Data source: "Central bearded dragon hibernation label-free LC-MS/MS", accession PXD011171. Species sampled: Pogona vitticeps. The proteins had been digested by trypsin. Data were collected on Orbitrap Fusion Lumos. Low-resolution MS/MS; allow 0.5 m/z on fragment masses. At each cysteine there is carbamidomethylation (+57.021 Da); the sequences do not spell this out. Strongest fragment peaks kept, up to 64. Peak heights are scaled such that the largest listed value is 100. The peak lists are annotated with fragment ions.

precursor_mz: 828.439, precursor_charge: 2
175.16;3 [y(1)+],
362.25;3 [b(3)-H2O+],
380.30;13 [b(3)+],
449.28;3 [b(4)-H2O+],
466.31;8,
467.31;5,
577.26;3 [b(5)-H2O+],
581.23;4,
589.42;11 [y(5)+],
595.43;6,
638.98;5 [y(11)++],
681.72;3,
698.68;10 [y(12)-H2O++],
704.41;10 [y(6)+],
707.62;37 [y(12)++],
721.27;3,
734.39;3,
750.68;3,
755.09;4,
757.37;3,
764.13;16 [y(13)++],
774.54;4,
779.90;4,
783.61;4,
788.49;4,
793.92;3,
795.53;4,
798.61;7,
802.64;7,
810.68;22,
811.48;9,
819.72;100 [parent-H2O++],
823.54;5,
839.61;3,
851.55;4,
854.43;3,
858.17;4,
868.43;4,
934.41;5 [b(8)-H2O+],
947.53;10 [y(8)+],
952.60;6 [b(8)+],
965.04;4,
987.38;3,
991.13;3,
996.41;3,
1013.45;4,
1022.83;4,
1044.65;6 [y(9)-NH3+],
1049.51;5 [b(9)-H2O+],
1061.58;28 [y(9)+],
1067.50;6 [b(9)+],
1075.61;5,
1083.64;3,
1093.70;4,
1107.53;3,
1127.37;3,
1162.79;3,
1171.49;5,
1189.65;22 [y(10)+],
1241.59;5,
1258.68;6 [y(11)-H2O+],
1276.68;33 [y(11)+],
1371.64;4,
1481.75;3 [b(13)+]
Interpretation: ELHSKNKDDLTLSR
P(correct): 0.99
Other candidates: n/a
Mods: none | Molecular formula: C69H118N22O25 | Cleavages seen: 9 of 13 | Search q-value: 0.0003 | Taxon: Pogona vitticeps